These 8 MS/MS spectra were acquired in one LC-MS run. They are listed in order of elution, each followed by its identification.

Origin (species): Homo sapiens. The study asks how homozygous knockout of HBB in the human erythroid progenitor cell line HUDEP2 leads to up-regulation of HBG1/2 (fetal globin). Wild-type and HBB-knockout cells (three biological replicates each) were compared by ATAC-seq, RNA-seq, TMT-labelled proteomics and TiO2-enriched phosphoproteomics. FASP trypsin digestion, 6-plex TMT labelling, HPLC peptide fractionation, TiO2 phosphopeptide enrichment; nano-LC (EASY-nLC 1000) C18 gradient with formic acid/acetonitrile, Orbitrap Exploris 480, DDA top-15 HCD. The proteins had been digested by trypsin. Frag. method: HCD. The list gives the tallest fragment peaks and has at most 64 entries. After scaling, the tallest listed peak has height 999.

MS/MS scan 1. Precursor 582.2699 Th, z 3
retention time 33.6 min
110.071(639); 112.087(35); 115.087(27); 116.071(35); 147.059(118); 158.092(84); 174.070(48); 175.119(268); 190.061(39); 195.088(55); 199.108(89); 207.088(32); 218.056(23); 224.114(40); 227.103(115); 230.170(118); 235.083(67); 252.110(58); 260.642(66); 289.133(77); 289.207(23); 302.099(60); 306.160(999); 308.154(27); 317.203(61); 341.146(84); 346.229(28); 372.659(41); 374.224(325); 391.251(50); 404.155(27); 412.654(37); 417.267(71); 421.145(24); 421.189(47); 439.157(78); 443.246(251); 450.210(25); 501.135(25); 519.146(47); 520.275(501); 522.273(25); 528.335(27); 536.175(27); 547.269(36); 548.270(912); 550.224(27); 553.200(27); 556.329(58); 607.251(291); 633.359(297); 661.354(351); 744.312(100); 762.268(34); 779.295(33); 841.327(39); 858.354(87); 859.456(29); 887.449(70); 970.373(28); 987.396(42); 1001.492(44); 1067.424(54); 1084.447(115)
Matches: {"[+229.1629]-SGC[+71.0371]IPENHGEDMR": "probable, 90%"}
Ion assignments:
m/z 175.119: y1
m/z 306.160: y2
m/z 421.189: y3
m/z 550.224: y4
m/z 607.251: y5
m/z 744.312: y6
m/z 372.659: y6++
m/z 858.354: y7
m/z 987.396: y8
m/z 1084.447: y9
m/z 317.203: b1
m/z 374.224: b2
m/z 548.270: b3
m/z 661.354: b4
m/z 887.449: b6
m/z 1001.492: b7
m/z 158.092: y1-NH3
m/z 289.133: y2-NH3
m/z 404.155: y3-NH3
m/z 841.327: y7-NH3
m/z 970.373: y8-NH3
m/z 1067.424: y9-NH3
m/z 289.207: a1
m/z 346.229: a2
m/z 520.275: a3
m/z 633.359: a4
m/z 859.456: a6
m/z 195.088: internal HG
m/z 199.108: internal PE-CO
m/z 224.114: internal NH-CO
m/z 227.103: internal PE
m/z 252.110: internal NH
m/z 302.099: internal GED
m/z 341.146: internal PEN
m/z 439.157: internal HGED
m/z 110.071: imm(H)
m/z 112.087: imm(R-NH3)
m/z 230.170: intact tag

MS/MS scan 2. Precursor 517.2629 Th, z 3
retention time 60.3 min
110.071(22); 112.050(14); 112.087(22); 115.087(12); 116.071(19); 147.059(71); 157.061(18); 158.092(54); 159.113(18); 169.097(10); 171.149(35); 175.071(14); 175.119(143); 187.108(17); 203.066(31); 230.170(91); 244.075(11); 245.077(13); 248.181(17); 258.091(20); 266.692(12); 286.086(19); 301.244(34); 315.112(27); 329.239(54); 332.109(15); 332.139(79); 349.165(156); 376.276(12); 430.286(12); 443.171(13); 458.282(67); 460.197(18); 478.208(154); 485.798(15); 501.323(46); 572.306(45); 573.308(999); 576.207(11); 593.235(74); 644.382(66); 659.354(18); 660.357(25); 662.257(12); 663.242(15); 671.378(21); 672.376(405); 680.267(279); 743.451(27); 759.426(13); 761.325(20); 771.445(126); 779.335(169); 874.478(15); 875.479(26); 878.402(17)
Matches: {"[+229.1629]-VEDVVVSDEC[+71.0371]R": "probable, 90%"}
Ion assignments:
m/z 175.119: y1
m/z 349.165: y2
m/z 478.208: y3
m/z 593.235: y4
m/z 680.267: y5
m/z 779.335: y6
m/z 878.402: y7
m/z 329.239: b1
m/z 458.282: b2
m/z 573.308: b3
m/z 672.376: b4
m/z 771.445: b5
m/z 158.092: y1-NH3
m/z 332.139: y2-NH3
m/z 460.197: y3-H2O
m/z 576.207: y4-NH3
m/z 662.257: y5-H2O
m/z 663.242: y5-NH3
m/z 761.325: y6-H2O
m/z 301.244: a1
m/z 430.286: a2
m/z 644.382: a4
m/z 743.451: a5
m/z 159.113: internal VS-CO
m/z 169.097: internal VS-H2O
m/z 175.071: internal SD-CO
m/z 187.108: internal VS
m/z 203.066: internal SD
m/z 245.077: internal ED
m/z 332.109: internal SDE
m/z 112.087: imm(R-NH3)
m/z 230.170: intact tag

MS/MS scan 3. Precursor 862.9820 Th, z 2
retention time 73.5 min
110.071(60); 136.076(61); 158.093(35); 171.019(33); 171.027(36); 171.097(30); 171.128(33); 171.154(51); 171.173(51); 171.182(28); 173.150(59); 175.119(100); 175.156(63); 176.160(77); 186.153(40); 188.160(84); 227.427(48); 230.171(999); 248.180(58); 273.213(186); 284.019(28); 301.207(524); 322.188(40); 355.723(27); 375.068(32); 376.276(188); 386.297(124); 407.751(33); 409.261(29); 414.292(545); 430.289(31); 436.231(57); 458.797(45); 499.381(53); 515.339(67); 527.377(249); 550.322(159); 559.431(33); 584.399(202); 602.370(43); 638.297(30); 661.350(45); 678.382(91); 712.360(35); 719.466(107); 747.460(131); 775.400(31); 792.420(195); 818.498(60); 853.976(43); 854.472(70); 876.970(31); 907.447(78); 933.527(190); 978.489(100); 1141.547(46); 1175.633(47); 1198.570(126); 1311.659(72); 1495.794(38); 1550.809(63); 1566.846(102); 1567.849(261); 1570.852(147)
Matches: {"[+229.1629]-ALLGYADNQC[+71.0371]K[+229.1629]": "probable, 90%"}
Ion assignments:
m/z 376.276: y1
m/z 550.322: y2
m/z 678.382: y3
m/z 792.420: y4
m/z 907.447: y5
m/z 978.489: y6
m/z 1141.547: y7
m/z 1198.570: y8
m/z 1311.659: y9
m/z 301.207: b1
m/z 414.292: b2
m/z 527.377: b3
m/z 584.399: b4
m/z 747.460: b5
m/z 818.498: b6
m/z 933.527: b7
m/z 1175.633: b9
m/z 661.350: y3-NH3
m/z 775.400: y4-NH3
m/z 273.213: a1
m/z 386.297: a2
m/z 499.381: a3
m/z 719.466: a5
m/z 853.976: prec-H2O++
m/z 136.076: imm(Y)
m/z 230.171: intact tag
m/z 854.472: prec-H2O++ isotope

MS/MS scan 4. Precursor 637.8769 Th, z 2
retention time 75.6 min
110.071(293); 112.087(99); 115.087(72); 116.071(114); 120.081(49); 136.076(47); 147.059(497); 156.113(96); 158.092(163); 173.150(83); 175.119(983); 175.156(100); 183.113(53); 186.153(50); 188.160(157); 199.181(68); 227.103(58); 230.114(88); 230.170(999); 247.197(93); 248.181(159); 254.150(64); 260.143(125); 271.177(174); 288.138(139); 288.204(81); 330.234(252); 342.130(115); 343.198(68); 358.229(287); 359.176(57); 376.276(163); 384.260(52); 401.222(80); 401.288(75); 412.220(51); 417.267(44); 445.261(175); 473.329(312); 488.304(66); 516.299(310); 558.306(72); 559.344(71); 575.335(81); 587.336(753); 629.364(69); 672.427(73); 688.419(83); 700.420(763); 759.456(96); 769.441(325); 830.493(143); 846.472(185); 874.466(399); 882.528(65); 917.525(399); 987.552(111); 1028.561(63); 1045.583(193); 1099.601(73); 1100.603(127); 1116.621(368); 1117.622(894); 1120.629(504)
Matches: {"[+229.1629]-QSAALC[+71.0371]LLR": "probable, 90%"}
Ion assignments:
m/z 175.119: y1
m/z 288.204: y2
m/z 401.288: y3
m/z 575.335: y4
m/z 688.419: y5
m/z 759.456: y6
m/z 830.493: y7
m/z 917.525: y8
m/z 358.229: b1
m/z 445.261: b2
m/z 516.299: b3
m/z 587.336: b4
m/z 700.420: b5
m/z 874.466: b6
m/z 987.552: b7
m/z 158.092: y1-NH3
m/z 271.177: y2-NH3
m/z 384.260: y3-NH3
m/z 558.306: y4-NH3
m/z 330.234: a1
m/z 417.267: a2
m/z 488.304: a3
m/z 559.344: a4
m/z 672.427: a5
m/z 846.472: a6
m/z 629.364: prec-NH3++
m/z 230.114: internal SAA
m/z 260.143: internal LC[+71.0371]-CO
m/z 288.138: internal LC[+71.0371]
m/z 343.198: internal SAAL
m/z 359.176: internal ALC[+71.0371]
m/z 401.222: internal LC[+71.0371]L
m/z 112.087: imm(R-NH3)
m/z 230.170: intact tag

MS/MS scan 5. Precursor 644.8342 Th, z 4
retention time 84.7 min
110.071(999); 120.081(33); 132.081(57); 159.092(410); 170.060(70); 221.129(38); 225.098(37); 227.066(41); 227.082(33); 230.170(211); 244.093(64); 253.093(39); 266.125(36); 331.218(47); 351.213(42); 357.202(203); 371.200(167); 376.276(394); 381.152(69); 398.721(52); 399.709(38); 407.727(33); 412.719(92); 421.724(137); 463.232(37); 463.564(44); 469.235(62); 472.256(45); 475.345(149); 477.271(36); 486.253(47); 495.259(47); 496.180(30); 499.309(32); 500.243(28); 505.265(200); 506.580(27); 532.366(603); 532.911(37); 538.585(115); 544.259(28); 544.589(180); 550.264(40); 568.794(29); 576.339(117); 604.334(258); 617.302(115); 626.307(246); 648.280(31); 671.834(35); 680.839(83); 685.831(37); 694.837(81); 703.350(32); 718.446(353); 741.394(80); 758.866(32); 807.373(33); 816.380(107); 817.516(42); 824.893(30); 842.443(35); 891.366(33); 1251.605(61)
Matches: {"[+229.1629]-TC[+71.0371]VHTFFDHQDQVWGVK[+229.1629]": "probable, 90%"}
Ion assignments:
m/z 376.276: y1
m/z 475.345: y2
m/z 532.366: y3
m/z 718.446: y4
m/z 817.516: y5
m/z 331.218: b1
m/z 505.265: b2
m/z 604.334: b3
m/z 741.394: b4
m/z 371.200: b4++
m/z 842.443: b5
m/z 421.724: b5++
m/z 495.259: b6++
m/z 568.794: b7++
m/z 1251.605: b8
m/z 626.307: b8++
m/z 694.837: b9++
m/z 463.564: b9+++
m/z 758.866: b10++
m/z 816.380: b11++
m/z 544.589: b11+++
m/z 351.213: y4-NH3++
m/z 412.719: b5-H2O++
m/z 486.253: b6-H2O++
m/z 617.302: b8-H2O++
m/z 685.831: b9-H2O++
m/z 807.373: b11-H2O++
m/z 477.271: a2
m/z 576.339: a3
m/z 225.098: internal DH-CO
m/z 244.093: internal QD
m/z 253.093: internal DH
m/z 266.125: internal HQ
m/z 381.152: internal DHQ
m/z 496.180: internal DHQD
m/z 110.071: imm(H)
m/z 120.081: imm(F)
m/z 159.092: imm(W)
m/z 230.170: intact tag

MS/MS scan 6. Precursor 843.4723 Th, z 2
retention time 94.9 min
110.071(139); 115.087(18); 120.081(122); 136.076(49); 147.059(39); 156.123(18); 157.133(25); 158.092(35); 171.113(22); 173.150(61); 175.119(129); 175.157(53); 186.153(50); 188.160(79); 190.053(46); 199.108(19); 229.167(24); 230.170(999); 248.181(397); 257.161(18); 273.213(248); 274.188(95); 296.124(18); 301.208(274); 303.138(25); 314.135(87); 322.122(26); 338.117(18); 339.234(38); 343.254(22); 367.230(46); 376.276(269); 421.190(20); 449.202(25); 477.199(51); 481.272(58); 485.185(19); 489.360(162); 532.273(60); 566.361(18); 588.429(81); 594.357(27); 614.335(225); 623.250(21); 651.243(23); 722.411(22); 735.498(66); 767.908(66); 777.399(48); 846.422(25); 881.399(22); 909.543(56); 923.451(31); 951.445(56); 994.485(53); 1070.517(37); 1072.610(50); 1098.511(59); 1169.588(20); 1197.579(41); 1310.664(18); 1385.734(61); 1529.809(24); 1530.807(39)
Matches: {"[+229.1629]-APTDYC[+71.0371]FVLK[+229.1629]": "probable, 90%"}
Ion assignments:
m/z 376.276: y1
m/z 489.360: y2
m/z 588.429: y3
m/z 735.498: y4
m/z 909.543: y5
m/z 1072.610: y6
m/z 1385.734: y9
m/z 301.208: b1
m/z 614.335: b4
m/z 777.399: b5
m/z 951.445: b6
m/z 1098.511: b7
m/z 1197.579: b8
m/z 1310.664: b9
m/z 273.213: a1
m/z 923.451: a6
m/z 1070.517: a7
m/z 1169.588: a8
m/z 296.124: internal PTD-H2O
m/z 314.135: internal PTD
m/z 421.190: internal C[+71.0371]FV
m/z 477.199: internal PTDY
m/z 485.185: internal YC[+71.0371]F
m/z 651.243: internal PTDYC[+71.0371]
m/z 120.081: imm(F)
m/z 136.076: imm(Y)
m/z 230.170: intact tag

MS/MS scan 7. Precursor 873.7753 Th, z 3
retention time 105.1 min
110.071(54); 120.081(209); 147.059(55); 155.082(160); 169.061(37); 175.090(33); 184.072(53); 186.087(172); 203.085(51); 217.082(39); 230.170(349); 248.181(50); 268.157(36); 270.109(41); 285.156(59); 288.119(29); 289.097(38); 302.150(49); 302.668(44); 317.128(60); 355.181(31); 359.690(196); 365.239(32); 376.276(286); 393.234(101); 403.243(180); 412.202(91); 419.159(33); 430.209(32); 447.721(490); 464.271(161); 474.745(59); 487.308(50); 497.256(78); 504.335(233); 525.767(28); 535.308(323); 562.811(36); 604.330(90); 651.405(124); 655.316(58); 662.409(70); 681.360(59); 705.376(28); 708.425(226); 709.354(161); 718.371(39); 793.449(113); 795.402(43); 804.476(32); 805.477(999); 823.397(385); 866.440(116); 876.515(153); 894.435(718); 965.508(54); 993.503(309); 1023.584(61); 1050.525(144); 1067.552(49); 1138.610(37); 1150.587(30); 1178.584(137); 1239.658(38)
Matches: {"[+229.1629]-YAAC[+71.0371]NAVGQMATDFAPGFQK[+229.1629]": "probable, 90%"}
Ion assignments:
m/z 376.276: y1
m/z 504.335: y2
m/z 651.405: y3
m/z 708.425: y4
m/z 805.477: y5
m/z 403.243: y5++
m/z 876.515: y6
m/z 1023.584: y7
m/z 1138.610: y8
m/z 1239.658: y9
m/z 393.234: b1
m/z 464.271: b2
m/z 535.308: b3
m/z 709.354: b4
m/z 823.397: b5
m/z 894.435: b6
m/z 993.503: b7
m/z 1050.525: b8
m/z 1178.584: b9
m/z 487.308: y2-NH3
m/z 365.239: a1
m/z 681.360: a4
m/z 795.402: a5
m/z 866.440: a6
m/z 965.508: a7
m/z 1150.587: a9
m/z 155.082: internal PG
m/z 175.090: internal MA-CO
m/z 186.087: internal NA
m/z 203.085: internal MA
m/z 217.082: internal TD
m/z 270.109: internal ATD-H2O
m/z 285.156: internal NAV
m/z 288.119: internal ATD
m/z 289.097: internal C[+71.0371]N
m/z 302.150: internal PGF
m/z 317.128: internal AAC[+71.0371]
m/z 419.159: internal MATD
m/z 430.209: internal PGFQ
m/z 120.081: imm(F)
m/z 230.170: intact tag

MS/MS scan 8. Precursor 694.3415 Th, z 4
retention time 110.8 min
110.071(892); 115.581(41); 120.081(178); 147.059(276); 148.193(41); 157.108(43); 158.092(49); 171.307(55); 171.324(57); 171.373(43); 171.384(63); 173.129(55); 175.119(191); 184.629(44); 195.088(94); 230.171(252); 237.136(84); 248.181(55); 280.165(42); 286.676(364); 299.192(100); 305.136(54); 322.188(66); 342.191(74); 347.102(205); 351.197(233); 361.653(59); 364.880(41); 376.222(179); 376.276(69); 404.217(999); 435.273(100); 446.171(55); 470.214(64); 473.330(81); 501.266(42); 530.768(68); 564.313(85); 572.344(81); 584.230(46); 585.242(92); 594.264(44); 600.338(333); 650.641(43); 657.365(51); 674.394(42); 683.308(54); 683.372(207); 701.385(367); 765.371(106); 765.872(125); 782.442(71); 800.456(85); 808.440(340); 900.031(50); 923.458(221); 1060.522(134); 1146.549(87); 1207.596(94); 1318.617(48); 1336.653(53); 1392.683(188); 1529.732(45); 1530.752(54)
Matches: {"[+229.1629]-C[+71.0371]PVTVC[+71.0371]GDVHGQFHDLMELFR": "probable, 90%"}
Ion assignments:
m/z 175.119: y1
m/z 322.188: y2
m/z 435.273: y3
m/z 564.313: y4
m/z 808.440: y6
m/z 923.458: y7
m/z 1060.522: y8
m/z 530.768: y8++
m/z 1207.596: y9
m/z 1392.683: y11
m/z 1529.732: y12
m/z 765.371: y12++
m/z 404.217: b1
m/z 501.266: b2
m/z 600.338: b3
m/z 701.385: b4
m/z 800.456: b5
m/z 1146.549: b8
m/z 157.108: y1-H2O
m/z 158.092: y1-NH3
m/z 1318.617: y10-NH3
m/z 683.372: b4-H2O
m/z 782.442: b5-H2O
m/z 376.222: a1
m/z 572.344: a3
m/z 195.088: internal HG
m/z 237.136: internal VH
m/z 347.102: internal C[+71.0371]GD
m/z 446.171: internal VC[+71.0371]GD
m/z 470.214: internal HGQF
m/z 110.071: imm(H)
m/z 120.081: imm(F)
m/z 230.171: intact tag
m/z 765.872: y12++ isotope